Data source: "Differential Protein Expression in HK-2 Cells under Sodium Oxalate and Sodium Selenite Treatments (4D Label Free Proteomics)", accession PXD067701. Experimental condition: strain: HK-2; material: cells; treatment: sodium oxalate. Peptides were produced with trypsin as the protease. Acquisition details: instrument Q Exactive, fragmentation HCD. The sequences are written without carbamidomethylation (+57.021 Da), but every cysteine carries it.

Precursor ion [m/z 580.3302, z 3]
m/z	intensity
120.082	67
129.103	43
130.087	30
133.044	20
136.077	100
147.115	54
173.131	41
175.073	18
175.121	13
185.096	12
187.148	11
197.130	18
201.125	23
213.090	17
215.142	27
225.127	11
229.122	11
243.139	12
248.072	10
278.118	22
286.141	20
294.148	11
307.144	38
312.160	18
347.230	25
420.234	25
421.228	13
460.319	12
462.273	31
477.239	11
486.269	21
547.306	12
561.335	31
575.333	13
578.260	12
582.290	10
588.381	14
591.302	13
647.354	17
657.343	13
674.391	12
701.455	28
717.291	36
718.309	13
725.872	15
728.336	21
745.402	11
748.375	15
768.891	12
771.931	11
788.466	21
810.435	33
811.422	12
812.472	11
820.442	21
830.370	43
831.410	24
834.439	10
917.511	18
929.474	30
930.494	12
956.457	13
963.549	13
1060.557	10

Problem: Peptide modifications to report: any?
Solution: No modification to report.

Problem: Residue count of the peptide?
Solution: It has 15 residues.

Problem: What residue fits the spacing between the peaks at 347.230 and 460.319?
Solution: For a gap of 113.089, the match is leucine or isoleucine (L/I), with residue mass 113.084.

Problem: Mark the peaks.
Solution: {"y1 +K": 147.115, "y3 +TV": 347.230, "y4 +I": 460.319, "y5 +D": 575.333, "y8 +FQL": 963.549, "y13++": 771.931, "y14++ +P": 820.442, "y14+++": 547.306, "b2 +VP": 197.130, "y1-H2O": 129.103, "y1-NH3": 130.087, "b3-NH3": 294.148, "imm(F)": 120.082}

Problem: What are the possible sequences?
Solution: VPNTVHQFQLDITVK (99%)